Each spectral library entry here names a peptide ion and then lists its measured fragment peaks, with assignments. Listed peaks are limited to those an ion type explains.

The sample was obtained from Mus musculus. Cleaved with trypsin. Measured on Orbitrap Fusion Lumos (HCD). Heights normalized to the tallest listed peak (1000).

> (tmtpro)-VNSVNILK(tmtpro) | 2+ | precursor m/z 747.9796
451.320, 1000 = y1
818.469, 857 = b5
305.215, 698 = cleaved tag
931.554, 593 = b6
404.283, 575 = b1
564.404, 555 = y2
791.532, 395 = y4
605.358, 356 = b3
1044.638, 342 = b7
704.427, 326 = b4
1091.675, 252 = y7
518.328, 231 = b2
376.287, 210 = a1
677.491, 194 = y3
676.431, 171 = a4
903.560, 161 = a6
739.470, 120 = p-NH3²⁺
890.602, 115 = y5
977.634, 113 = y6
686.417, 101 = b4-H2O
577.360, 88 = a3
Confidence: 0.99

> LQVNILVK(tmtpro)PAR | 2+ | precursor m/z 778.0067
242.150, 1000 = b2
988.666, 620 = y6 13C
987.665, 562 = y6
305.214, 495 = cleaved tag
175.119, 409 = y1
343.209, 328 = y3
1214.795, 317 = y8
874.581, 259 = y5
775.514, 255 = y4
341.219, 197 = b3
455.263, 186 = b4
494.338, 163 = y6²⁺
568.348, 138 = b5
246.157, 138 = y2
158.092, 137 = y1-NH3
438.234, 130 = b4-NH3
225.123, 124 = b2-NH3
1313.853, 122 = y9
Confidence: 0.99

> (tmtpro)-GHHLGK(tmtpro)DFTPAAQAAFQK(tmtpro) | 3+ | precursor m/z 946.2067
451.319, 1000 = y1
636.356, 858 = b3
726.448, 836 = y3
797.484, 757 = y4
868.519, 755 = y5
1235.706, 683 = y9
677.399, 627 = b7²⁺
579.381, 597 = y2
499.295, 578 = b2
792.453, 508 = b9-H2O²⁺
305.214, 485 = cleaved tag
801.456, 455 = b9²⁺
750.931, 394 = b8²⁺
362.237, 325 = b1
608.358, 314 = a3
749.439, 308 = b4
1044.588, 278 = y14²⁺
561.368, 268 = y2-H2O
885.497, 259 = b11²⁺
1020.574, 242 = b14²⁺
1336.758, 232 = y10
562.349, 221 = y2-NH3
110.071, 197 = imm. H
Confidence: 0.99